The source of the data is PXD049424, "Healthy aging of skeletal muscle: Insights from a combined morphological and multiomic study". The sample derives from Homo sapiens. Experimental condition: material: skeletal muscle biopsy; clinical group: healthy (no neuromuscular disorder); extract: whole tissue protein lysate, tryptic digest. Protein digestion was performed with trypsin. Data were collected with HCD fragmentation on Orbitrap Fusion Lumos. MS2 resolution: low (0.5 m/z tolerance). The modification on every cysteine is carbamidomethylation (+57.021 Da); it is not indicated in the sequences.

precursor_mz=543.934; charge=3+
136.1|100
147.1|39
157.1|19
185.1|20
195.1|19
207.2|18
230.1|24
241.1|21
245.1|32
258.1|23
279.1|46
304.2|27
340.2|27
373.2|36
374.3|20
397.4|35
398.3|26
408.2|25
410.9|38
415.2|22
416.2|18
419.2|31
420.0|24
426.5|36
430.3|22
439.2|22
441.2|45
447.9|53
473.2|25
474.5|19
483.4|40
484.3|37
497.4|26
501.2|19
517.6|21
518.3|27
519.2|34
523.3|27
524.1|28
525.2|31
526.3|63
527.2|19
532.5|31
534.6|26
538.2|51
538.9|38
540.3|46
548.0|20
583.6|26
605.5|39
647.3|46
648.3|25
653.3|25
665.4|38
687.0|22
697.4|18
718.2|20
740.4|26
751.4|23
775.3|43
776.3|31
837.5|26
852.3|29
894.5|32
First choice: QEYDEAGPSIVHR[+0.9840]K, probability 0.90
PTMs: citrullination on R13
Elemental formula: C70H108N20O25
Bond coverage: 13 of 13
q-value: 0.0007
Stretches of unproven order: none
Assigned peaks:
m/z 136.1: immonium Y
m/z 447.9: y(8)++
m/z 538.2: prec-H2O+++
m/z 540.3: y(4)
m/z 441.2: y(3)
m/z 483.4: y(9)++
m/z 147.1: y(1)
m/z 605.5: y(11)++
m/z 397.4: b(7)++
m/z 519.2: b(4)-NH3
m/z 894.5: y(8)
m/z 419.2: y(7)++
m/z 304.2: y(2)
m/z 523.3: y(4)-NH3
m/z 740.4: y(6)
m/z 837.5: y(7)
m/z 653.3: y(5)
m/z 230.1: a(2)
m/z 258.1: b(2)
m/z 751.4: y(13)++
m/z 687.0: y(12)++
m/z 241.1: b(2)-NH3
m/z 718.2: b(6)-H2O
m/z 548.0: y(10)++